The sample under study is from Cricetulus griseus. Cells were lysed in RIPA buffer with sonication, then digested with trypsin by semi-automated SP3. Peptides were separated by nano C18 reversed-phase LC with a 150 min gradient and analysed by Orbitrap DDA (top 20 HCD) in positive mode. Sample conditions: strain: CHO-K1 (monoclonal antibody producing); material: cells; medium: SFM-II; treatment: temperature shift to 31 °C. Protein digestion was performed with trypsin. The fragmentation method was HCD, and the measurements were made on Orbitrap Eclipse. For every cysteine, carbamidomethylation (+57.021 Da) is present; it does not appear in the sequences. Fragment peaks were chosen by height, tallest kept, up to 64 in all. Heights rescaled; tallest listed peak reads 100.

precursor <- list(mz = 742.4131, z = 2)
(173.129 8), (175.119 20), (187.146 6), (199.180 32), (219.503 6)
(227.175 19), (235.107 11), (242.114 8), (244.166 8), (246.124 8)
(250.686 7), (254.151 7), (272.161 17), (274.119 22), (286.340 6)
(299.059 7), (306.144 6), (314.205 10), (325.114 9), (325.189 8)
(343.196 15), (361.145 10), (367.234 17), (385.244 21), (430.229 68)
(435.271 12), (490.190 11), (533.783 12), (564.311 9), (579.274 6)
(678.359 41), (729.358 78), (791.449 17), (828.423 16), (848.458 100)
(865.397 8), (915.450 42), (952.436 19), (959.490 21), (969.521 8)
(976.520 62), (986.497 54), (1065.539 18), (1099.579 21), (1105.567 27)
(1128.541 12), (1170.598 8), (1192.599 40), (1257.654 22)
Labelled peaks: 430.229 -> y(4) | 729.358 -> y(7) | 828.423 -> y(8) | 915.450 -> y(9) | 986.497 -> y(10) | 1099.579 -> y(11) | 1257.654 -> y(13) | 227.175 -> b(2) | 314.205 -> b(3) | 385.244 -> b(4) | 367.234 -> b(4)-H2O | 199.180 -> a(2) | 254.151 -> internal-ISA-H2O | 272.161 -> internal-ISA | 343.196 -> internal-SALA
Top candidate: LISALASVPAMPGEK [secure, 99%]
Mods: none
Chemical formula: C66H114N16O20S
Calculated monoisotopic mass: 1482.8116 Da
Precursor mass error: +0.0 ppm
Explained intensity: 43%
Bond coverage: 8 of 14
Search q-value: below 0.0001
Likely also present: GSFSEQGINEFLR, 2+, precursor 742.36. Ions: 175.119 -> y(1) | 435.271 -> y(3) | 564.311 -> y(4) | 678.359 -> y(5) | 848.458 -> y(7) | 976.520 -> y(8) | 1105.567 -> y(9) | 1192.599 -> y(10)